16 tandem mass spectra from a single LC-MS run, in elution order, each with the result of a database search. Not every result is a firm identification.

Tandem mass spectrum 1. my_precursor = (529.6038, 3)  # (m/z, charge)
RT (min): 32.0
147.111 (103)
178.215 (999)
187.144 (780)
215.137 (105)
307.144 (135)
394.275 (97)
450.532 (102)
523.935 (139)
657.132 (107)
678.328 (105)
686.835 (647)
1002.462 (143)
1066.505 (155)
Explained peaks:
mz,ion
147.111,y1
307.144,y2
1002.462,y8
686.835,y10 2+
215.137,b2
678.328,y10-NH3 2+
187.144,a2
523.935,parent-NH3 3+
Candidate: TIK[GG]QTHSQELC[Carbamidomethyl]K [0.90]

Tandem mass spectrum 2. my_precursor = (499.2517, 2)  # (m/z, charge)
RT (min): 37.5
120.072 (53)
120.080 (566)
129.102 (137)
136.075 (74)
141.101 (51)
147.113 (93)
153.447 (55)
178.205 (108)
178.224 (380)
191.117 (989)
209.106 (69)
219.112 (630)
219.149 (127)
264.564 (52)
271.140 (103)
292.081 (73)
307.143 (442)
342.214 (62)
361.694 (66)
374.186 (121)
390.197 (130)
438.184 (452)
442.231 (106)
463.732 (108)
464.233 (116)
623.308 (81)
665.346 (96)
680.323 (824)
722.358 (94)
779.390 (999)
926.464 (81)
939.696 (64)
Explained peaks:
mz,ion
147.113,y1
307.143,y2
438.184,y3
680.323,y4
779.390,y5
390.197,y5 2+
926.464,y6
463.732,y6 2+
219.112,b2
129.102,y1-H2O
191.117,a2
342.214,int VK[GG]
374.186,int K[GG]M
120.080,immonium F
464.233,y6 2+ isotope
Candidate: AFVK[GG]MC[Carbamidomethyl]K [0.99]

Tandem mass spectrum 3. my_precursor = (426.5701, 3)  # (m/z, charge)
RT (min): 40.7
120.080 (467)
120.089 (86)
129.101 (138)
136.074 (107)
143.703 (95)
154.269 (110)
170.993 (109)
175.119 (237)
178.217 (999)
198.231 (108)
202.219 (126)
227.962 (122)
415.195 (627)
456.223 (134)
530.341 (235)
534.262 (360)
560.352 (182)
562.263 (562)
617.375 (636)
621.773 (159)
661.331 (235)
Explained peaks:
mz,ion
175.119,y1
530.341,y3
617.375,y4
415.195,b3
562.263,b4
661.331,b5
120.080,immonium F
Candidate: REEFVSIK[GG]R [0.99]

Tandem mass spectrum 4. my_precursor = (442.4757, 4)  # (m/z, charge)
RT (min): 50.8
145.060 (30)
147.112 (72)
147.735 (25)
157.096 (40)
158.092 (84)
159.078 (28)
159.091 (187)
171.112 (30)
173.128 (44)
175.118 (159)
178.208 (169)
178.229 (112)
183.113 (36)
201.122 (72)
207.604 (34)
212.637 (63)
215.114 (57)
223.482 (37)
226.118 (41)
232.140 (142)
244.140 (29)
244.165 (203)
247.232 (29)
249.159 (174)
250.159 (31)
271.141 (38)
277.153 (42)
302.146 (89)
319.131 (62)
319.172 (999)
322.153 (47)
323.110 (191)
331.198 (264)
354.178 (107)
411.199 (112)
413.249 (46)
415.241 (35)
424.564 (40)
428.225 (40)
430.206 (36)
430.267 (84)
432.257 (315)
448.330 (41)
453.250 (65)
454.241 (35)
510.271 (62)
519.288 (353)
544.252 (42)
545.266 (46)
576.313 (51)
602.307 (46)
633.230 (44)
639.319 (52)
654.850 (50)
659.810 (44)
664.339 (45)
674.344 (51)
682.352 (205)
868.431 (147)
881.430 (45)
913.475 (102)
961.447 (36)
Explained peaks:
mz,ion
175.118,y1
232.140,y2
319.172,y3
432.257,y4
519.288,y5
682.352,y6
868.431,y7
428.225,b3
215.114,y2-NH3
302.146,y3-NH3
664.339,y6-H2O
411.199,b3-NH3
510.271,b4-NH3
659.810,b10-NH3 2+
158.092,a2
145.060,int SG
173.128,int SL-CO
183.113,int SL-H2O
201.122,int SL
430.206,int DKW
159.091,immonium W
Candidate: QGK[GG]VEDKWYSLSGR [0.95]; or QGKVEDK[GG]WYSLSGR [0.05]

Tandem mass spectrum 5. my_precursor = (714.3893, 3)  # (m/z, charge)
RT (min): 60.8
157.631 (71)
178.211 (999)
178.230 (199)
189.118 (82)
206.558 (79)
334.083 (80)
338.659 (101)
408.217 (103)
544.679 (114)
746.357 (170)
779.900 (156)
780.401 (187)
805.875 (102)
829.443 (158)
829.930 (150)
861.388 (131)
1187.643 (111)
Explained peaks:
mz,ion
746.357,y6
861.388,y7
779.900,y15 2+
829.443,y16 2+
780.401,y15 2+ isotope
Candidate: AGIK[GG]VTVAGLAGKDPVQC[Carbamidomethyl]SR [0.60]

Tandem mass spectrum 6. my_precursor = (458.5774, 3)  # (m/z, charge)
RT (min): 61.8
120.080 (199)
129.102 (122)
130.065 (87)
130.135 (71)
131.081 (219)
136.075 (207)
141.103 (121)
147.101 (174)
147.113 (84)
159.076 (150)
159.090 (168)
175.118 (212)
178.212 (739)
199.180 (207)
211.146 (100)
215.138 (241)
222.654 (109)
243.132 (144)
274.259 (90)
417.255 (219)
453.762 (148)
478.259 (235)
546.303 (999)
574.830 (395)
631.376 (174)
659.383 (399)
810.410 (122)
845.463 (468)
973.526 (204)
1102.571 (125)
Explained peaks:
mz,ion
175.118,y1
417.255,y2
546.303,y3
659.383,y4
845.463,y5
973.526,y6
1102.571,y7
159.076,b2
478.259,y6-H2O 2+
810.410,b7-H2O
131.081,a2
215.138,int TL
243.132,int LE
159.090,immonium W
Candidate: GTLEQWIEK[GG]R [0.99]

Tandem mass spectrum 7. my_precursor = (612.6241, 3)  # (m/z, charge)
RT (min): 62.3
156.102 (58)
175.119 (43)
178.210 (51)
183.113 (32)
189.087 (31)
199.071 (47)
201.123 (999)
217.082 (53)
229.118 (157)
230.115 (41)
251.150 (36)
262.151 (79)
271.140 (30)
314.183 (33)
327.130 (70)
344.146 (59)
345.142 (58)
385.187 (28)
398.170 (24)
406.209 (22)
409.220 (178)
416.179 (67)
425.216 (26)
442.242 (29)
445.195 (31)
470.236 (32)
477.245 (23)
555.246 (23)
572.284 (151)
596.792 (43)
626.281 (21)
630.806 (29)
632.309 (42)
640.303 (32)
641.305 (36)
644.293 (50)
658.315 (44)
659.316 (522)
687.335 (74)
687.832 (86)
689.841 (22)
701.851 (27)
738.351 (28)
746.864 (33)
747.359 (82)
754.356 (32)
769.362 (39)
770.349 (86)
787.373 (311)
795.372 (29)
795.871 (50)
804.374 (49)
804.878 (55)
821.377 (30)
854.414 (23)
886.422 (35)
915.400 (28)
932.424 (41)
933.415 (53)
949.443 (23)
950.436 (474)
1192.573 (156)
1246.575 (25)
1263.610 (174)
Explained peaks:
mz,ion
175.119,y1
262.151,y2
409.220,y3
572.284,y4
659.316,y5
787.373,y6
950.436,y7
1192.573,y8
596.792,y8 2+
1263.610,y9
632.309,y9 2+
746.864,y11 2+
804.374,y12 2+
229.118,b2
344.146,b3
445.195,b4
644.293,b6
886.422,b7
641.305,y5-H2O
769.362,y6-H2O
770.349,y6-NH3
385.187,y6-H2O 2+
932.424,y7-H2O
933.415,y7-NH3
687.335,y10-H2O 2+
687.832,y10-NH3 2+
738.351,y11-NH3 2+
795.372,y12-H2O 2+
795.871,y12-NH3 2+
555.246,b5-H2O
626.281,b6-H2O
1246.575,b10-H2O
201.123,a2
189.087,int DT-CO
199.071,int DT-H2O
217.082,int DT
230.115,int TQ
314.183,int AK[GG]
327.130,int DTQ-H2O
345.142,int DTQ
398.170,int SYF
406.209,int K[GG]Y
416.179,int DTQA
442.242,int QAK[GG]
477.245,int AK[GG]Y
804.878,y12 2+ isotope
Candidate: DIDTQAK[GG]YQSYFSR [0.99]

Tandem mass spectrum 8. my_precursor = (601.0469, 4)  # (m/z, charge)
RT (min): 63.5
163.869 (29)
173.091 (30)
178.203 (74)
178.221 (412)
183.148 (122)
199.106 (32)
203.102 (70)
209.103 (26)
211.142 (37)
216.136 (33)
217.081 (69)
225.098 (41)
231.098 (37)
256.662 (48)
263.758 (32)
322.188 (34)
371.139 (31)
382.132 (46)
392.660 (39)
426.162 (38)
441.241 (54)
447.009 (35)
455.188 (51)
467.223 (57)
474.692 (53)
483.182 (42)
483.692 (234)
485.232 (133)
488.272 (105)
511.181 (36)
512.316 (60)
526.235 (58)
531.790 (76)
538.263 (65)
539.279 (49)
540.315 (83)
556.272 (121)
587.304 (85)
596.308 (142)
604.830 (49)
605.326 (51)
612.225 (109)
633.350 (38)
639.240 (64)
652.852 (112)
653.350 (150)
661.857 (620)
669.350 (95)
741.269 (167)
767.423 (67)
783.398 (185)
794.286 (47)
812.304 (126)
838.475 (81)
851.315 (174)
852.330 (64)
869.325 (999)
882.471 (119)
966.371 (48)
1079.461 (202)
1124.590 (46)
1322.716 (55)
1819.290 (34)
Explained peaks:
mz,ion
485.232,y4
556.272,y5
669.350,y6
783.398,y7
882.471,y8
1124.590,y9
1322.716,y11
661.857,y11 2+
231.098,b2
483.182,b4
612.225,b5
741.269,b6
371.139,b6 2+
812.304,b7
869.325,b8
966.371,b9
483.692,b9 2+
1079.461,b10
467.223,y4-H2O
538.263,y5-H2O
652.852,y11-H2O 2+
653.350,y11-NH3 2+
794.286,b7-H2O
851.315,b8-H2O
426.162,b8-H2O 2+
474.692,b9-H2O 2+
203.102,a2
455.188,a4
183.148,int PL-CO
199.106,int PT
209.103,int AH
211.142,int PL
217.081,int SE
225.098,int HS
322.188,int LAH
382.132,int EDH
441.241,int PTK[GG]
511.181,int EDHE
540.315,int PTK[GG]V
Candidate: TEDHEEAGPLPTK[GG]VNLAHSEI [0.99]

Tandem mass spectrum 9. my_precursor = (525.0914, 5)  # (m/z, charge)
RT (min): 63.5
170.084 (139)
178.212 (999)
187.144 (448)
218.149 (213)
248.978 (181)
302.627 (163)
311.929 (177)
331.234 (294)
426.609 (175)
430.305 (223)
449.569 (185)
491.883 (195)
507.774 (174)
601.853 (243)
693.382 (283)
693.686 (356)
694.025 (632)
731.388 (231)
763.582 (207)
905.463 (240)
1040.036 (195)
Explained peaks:
mz,ion
218.149,y2
331.234,y3
430.305,y4
601.853,y11 2+
507.774,b9 2+
905.463,b14 2+
1040.036,b17 2+
693.686,b17 3+
731.388,b18 3+
694.025,b17 3+ isotope
Candidate: ATEKDKVEIYK[GG]SFRPGDIVLAK [0.45]; or ATEK[GG]DKVEIYKSFRPGDIVLAK [0.25]; or ATEKDK[GG]VEIYKSFRPGDIVLAK [0.20]

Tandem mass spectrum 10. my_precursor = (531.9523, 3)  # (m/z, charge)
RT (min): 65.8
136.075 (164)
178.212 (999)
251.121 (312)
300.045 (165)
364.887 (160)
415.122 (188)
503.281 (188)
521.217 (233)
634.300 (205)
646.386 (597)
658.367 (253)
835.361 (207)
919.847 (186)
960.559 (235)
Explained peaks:
mz,ion
646.386,y5
658.367,y11 2+
521.217,b4
634.300,b5
251.121,a2
Candidate: MFQNISNIIK[GG]SGK [0.80]; or MFQNISNIIKSGK[GG] [0.10]

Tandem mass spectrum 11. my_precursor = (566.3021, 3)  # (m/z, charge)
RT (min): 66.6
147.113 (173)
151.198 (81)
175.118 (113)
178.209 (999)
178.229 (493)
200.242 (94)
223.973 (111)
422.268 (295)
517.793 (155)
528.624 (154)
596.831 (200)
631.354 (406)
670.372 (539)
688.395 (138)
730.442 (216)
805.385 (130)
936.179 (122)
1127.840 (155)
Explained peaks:
mz,ion
147.113,y1
730.442,y7
422.268,y8 2+
596.831,y11 2+
Candidate: DK[GG]FSFDLGKGEVIK [0.90]

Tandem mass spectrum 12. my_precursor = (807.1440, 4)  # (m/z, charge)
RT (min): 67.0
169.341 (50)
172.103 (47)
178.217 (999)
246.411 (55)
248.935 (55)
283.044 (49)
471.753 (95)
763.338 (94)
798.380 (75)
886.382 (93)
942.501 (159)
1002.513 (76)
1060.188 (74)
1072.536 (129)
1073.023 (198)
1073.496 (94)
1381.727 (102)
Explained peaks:
mz,ion
942.501,y7
471.753,y7 2+
1381.727,y11
1072.536,y18 2+
886.382,b8
Candidate: ETEQINGNPVPDENGHIPGWVPVEK[GG]NNK [0.55]; or ETEQINGNPVPDENGHIPGWVPVEKNNK[GG] [0.05]

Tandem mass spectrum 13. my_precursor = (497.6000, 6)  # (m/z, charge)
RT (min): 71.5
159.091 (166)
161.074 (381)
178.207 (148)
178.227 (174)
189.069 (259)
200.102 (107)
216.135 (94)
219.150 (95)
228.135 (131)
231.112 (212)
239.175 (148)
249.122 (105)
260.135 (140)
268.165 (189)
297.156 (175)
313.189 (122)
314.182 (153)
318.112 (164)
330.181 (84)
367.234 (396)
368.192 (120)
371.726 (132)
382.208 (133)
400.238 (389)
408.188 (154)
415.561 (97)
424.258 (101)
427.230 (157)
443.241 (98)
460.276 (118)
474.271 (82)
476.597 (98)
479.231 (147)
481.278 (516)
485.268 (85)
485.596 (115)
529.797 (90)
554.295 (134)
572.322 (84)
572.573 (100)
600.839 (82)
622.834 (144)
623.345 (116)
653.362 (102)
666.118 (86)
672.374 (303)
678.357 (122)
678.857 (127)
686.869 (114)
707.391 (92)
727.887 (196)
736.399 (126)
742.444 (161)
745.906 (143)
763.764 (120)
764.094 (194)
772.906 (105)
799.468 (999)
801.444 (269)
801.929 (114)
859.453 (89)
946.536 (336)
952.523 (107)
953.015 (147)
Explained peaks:
mz,ion
460.276,y4
799.468,y6
400.238,y6 2+
946.536,y7
952.523,y15 2+
763.764,y19 3+
189.069,b2
318.112,b3
161.074,a2
313.189,int SKP
554.295,int PK[GG]DV
653.362,int PK[GG]DVV
159.091,immonium W
764.094,y19 3+ isotope
Candidate: GMEFVQGLSKPGRPHQWVFPK[GG]DVVK [0.85]

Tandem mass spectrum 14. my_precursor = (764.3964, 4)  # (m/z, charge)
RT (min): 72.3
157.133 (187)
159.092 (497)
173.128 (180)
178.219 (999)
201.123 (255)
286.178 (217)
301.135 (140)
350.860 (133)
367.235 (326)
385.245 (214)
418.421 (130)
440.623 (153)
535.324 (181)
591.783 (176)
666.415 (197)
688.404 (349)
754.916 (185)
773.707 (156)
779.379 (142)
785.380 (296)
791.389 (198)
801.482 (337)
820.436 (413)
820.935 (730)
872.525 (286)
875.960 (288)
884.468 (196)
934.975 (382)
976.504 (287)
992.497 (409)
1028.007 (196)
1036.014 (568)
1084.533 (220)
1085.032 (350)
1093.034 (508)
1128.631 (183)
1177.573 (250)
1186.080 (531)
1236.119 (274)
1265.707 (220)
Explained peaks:
mz,ion
688.404,y5
801.482,y6
872.525,y7
1128.631,y9
1265.707,y10
820.436,y13 2+
884.468,y14 2+
934.975,y15 2+
992.497,y16 2+
1036.014,y17 2+
1093.034,y18 2+
1186.080,y19 2+
286.178,b3
385.245,b4
1028.007,b18 2+
875.960,y14-NH3 2+
1084.533,y18-NH3 2+
1177.573,y19-NH3 2+
367.235,b4-H2O
666.415,b7-H2O
157.133,a2
173.128,int TV-CO
201.123,int TV
159.092,immonium W
820.935,y13 2+ isotope
1085.032,y18-NH3 2+ isotope
Candidate: LATVISVWNSDTQNPYHQQALAEK[GG]VK [0.80]; or LATVISVWNSDTQNPYHQQALAEKVK[GG] [0.20]

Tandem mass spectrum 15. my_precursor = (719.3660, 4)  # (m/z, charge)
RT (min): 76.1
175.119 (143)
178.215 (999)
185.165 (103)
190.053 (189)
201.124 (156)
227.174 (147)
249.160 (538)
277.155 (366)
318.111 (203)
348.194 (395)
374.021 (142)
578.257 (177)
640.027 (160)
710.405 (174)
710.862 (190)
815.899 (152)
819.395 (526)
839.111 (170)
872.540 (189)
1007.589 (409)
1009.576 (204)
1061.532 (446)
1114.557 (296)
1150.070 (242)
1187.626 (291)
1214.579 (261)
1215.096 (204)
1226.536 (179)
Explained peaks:
mz,ion
175.119,y1
819.395,y7
1061.532,y8
1114.557,y19 2+
1150.070,y20 2+
277.155,b2
348.194,b3
249.160,a2
Candidate: IYAVEASTMAQHAEVLVK[GG]SNNLTDR [0.90]

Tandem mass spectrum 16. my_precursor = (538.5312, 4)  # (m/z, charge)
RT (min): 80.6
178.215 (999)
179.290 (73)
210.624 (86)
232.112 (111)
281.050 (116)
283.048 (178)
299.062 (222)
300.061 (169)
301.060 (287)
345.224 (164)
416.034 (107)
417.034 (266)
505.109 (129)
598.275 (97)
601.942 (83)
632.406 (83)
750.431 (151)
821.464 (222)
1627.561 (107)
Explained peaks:
mz,ion
345.224,y3
750.431,y5
821.464,y6
232.112,a2
Candidate: C[Carbamidomethyl]VFSDHGLLTTVAYK[GG]LGR [0.60]

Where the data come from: Species: Homo sapiens. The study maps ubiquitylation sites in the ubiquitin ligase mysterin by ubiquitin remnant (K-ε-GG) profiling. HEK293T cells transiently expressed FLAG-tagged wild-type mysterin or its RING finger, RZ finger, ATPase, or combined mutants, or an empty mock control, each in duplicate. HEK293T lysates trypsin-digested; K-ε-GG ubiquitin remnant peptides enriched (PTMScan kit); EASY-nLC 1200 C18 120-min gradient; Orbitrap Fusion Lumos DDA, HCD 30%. Recorded for this sample: strain: HEK293T; material: cells; genotype: mysterin ATPase mutant (K2426A/K2775A) overexpression; extract: K-ε-GG ubiquitin remnant peptide enrichment. Digestion of the proteins employed trypsin. Instrument: Orbitrap Fusion Lumos, HCD.